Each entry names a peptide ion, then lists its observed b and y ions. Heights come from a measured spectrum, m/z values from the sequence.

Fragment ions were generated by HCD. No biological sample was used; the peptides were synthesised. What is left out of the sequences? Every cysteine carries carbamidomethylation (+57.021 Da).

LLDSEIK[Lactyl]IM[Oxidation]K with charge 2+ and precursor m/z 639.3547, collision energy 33
1051.534, 10000 "y8"
227.175, 5845 "b2"
607.348, 4651 "y4"
294.148, 4119 "y2"
407.232, 4106 "y3"
936.507, 3789 "y7"
720.432, 3364 "y5"
147.113, 3110 "y1"
342.202, 2532 "b3"
1164.618, 1561 "y9"
849.475, 1355 "y6"
558.277, 612 "b5"
425.241, 576 "y6 2+"
871.477, 544 "b7"

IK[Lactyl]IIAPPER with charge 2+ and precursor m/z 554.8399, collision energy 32
795.472, 10000 "y7"
314.207, 8896 "b2"
682.388, 6592 "y6"
569.304, 4170 "y5"
498.267, 4114 "y4"
427.292, 2883 "b3"
175.119, 1832 "y1"
995.588, 579 "y8"
401.214, 336 "y3"
540.376, 307 "b4"
611.413, 192 "b5"
498.298, 174 "y8 2+"
304.162, 157 "y2"
249.637, 83 "y4 2+"
341.698, 61 "y6 2+"
285.156, 59 "y5 2+"
354.736, 26 "b6 2+"

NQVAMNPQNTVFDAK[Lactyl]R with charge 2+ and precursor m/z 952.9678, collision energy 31
175.119, 10000 "y1"
446.272, 9141 "y3"
561.299, 6885 "y4"
708.367, 6157 "y5"
342.177, 5952 "b3"
243.109, 3599 "b2"
413.214, 3022 "b4"
908.484, 2739 "y7"
1022.527, 2676 "y8"
807.436, 2625 "y6"
375.235, 2235 "y2"
544.255, 436 "b5"
1098.500, 333 "b10"
658.298, 310 "b6"
755.350, 297 "b7"
1563.758, 213 "y13"
883.409, 161 "b8"
1197.568, 82 "b11"

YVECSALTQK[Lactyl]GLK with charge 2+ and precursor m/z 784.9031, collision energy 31
263.139, 10000 "b2"
746.441, 7515 "y6"
1017.594, 5991 "y9"
859.525, 5278 "y7"
930.562, 3689 "y8"
517.334, 3657 "y4"
317.218, 3083 "y3"
392.182, 2839 "b3"
645.393, 2676 "y5"
147.113, 2474 "y1"
260.197, 666 "y2"
430.266, 161 "y7 2+"
626.798, 44 "b10 2+"
509.301, 34 "y9 2+"
1309.609, 21 "b11"
465.785, 21 "y8 2+"
373.724, 17 "y6 2+"
653.837, 9 "y11 2+"
924.413, 5 "b8"

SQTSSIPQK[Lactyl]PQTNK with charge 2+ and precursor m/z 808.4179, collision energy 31
1012.542, 10000 "y8"
587.315, 5605 "y5"
216.098, 3269 "b2"
506.775, 1332 "y8 2+"
787.431, 1085 "y6"
317.146, 1008 "b3"
1125.626, 750 "y9"
362.203, 609 "y3"
1400.738, 532 "y12"
1029.521, 420 "b9"
147.113, 374 "y1"
404.178, 356 "b4"
1212.658, 247 "y10"
1299.690, 245 "y11"
563.317, 242 "y9 2+"
491.210, 211 "b5"
701.346, 183 "b7"
261.156, 173 "y2"
604.294, 151 "b6"
490.262, 143 "y4"
915.489, 104 "y7"
829.405, 67 "b8"

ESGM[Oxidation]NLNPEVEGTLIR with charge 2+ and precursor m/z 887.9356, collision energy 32
175.119, 10000 "y1"
1013.563, 8726 "y9"
1127.605, 3621 "y10"
288.203, 2839 "y2"
688.399, 1907 "y6"
559.356, 1880 "y5"
787.467, 1110 "y7"
274.103, 1107 "b3"
762.309, 665 "b7"
1240.690, 659 "y11"
217.082, 465 "b2"
916.510, 433 "y8"
507.285, 431 "y9 2+"
535.182, 388 "b5"
1354.733, 372 "y12"
421.139, 309 "b4"
648.266, 194 "b6"
401.287, 123 "y3"
502.335, 108 "y4"
751.388, 73 "y13 2+"

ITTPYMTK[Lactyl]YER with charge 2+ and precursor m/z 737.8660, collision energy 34
1159.545, 10000 "y8"
899.429, 5752 "y6"
1062.492, 4050 "y7"
768.389, 3716 "y5"
580.276, 3120 "y8 2+"
175.119, 2213 "y1"
1260.593, 1982 "y9"
1361.641, 873 "y10"
667.341, 860 "y4"
215.139, 808 "b2"
467.225, 684 "y3"
630.800, 592 "y9 2+"
304.162, 350 "y2"
650.810, 221 "b10 2+"
707.343, 202 "b6"
384.698, 177 "y5 2+"

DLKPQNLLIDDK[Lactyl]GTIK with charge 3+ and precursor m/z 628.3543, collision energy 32
229.118, 10000 "b2"
147.113, 6997 "y1"
696.367, 6909 "b6"
961.520, 6831 "y8"
809.452, 5396 "b7"
715.398, 3835 "y12 2+"
260.197, 3533 "y2"
348.687, 3245 "b6 2+"
848.436, 3203 "y7"
582.325, 2487 "b5"
1074.604, 1766 "y9"
357.213, 1436 "b3"
618.382, 1287 "y5"
733.398, 1277 "b12 2+"
733.409, 1277 "y6"
827.972, 692 "y14 2+"
922.536, 646 "b8"
575.827, 612 "b10 2+"
418.266, 548 "y4"
537.806, 491 "y9 2+"
594.348, 409 "y10 2+"
361.245, 122 "y3"